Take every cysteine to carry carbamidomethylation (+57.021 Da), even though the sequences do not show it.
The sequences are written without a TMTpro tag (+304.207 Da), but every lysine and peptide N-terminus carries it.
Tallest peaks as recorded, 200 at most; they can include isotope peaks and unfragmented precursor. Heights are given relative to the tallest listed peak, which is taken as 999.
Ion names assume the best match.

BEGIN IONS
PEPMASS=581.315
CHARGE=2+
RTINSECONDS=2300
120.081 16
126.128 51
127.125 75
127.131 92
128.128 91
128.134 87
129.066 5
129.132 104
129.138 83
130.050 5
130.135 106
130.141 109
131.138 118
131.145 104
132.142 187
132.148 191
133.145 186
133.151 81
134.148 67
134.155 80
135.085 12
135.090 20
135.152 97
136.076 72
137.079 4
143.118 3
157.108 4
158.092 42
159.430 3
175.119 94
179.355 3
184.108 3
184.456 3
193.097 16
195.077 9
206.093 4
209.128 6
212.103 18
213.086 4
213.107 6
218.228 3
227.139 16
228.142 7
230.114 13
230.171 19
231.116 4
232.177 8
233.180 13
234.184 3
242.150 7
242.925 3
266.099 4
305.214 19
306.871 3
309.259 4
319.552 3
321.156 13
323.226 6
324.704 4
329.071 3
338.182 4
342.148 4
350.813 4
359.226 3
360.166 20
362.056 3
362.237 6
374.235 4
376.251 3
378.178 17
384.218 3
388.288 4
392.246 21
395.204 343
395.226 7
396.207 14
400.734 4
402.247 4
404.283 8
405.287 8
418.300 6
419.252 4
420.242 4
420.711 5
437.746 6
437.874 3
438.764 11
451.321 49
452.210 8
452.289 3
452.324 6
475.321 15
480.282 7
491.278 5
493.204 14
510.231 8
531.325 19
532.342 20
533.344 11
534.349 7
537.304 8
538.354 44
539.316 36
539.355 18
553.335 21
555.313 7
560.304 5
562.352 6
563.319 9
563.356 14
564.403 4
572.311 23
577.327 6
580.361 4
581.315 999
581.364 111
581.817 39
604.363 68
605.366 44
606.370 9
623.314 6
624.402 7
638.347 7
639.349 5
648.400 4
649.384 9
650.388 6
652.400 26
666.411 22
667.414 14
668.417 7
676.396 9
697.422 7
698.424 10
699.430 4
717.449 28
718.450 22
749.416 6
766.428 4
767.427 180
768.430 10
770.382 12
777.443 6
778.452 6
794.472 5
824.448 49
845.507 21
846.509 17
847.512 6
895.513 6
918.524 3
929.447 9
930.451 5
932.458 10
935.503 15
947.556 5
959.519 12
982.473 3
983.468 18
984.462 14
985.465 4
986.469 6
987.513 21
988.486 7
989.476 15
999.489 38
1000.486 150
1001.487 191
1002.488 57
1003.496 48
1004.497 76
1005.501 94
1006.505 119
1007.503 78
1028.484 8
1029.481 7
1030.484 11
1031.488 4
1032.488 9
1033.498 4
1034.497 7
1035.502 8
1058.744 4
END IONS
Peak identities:
120.081 F immonium
126.128 reporter ion
127.125 reporter ion
127.131 reporter ion
128.128 reporter ion
128.134 reporter ion
129.132 reporter ion
129.138 reporter ion
130.135 reporter ion
130.141 reporter ion
131.138 reporter ion
131.145 reporter ion
132.142 reporter ion
132.148 reporter ion
133.145 reporter ion
133.151 reporter ion
134.148 reporter ion
134.155 reporter ion
135.152 reporter ion
136.076 Y immonium
137.079 Y immonium 13C
157.108 y1-H2O
158.092 y1-NH3
175.119 y1
305.214 tag ion
321.156 y2-NH3
338.182 y2
378.178 y3-NH3
392.246 b1
395.204 y3
396.207 y3 13C
493.204 y4-NH3
510.231 y4
539.316 b2
572.311 parent-H2O 2+
581.315 parent 2+
581.817 parent 2+ 13C
623.314 y5
624.402 a3
652.400 b3
749.416 b4-H2O
767.427 b4
768.430 b4 13C
770.382 y6
824.448 b5
959.519 a6
987.513 b6
Top candidate: SFIDGYR
Estimated confidence: about even, 50%
Not ruled out: SFLDGYR (about even, 50%)
Measured neutral mass: 1160.615 Da

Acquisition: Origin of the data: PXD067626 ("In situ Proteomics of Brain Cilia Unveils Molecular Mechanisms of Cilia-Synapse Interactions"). Organism of origin: Mus musculus. Recorded for this sample: extract: streptavidin-enriched biotinylated proteins; fraction: fraction 6. The digestion used trypsin. Which fragmentation method? HCD.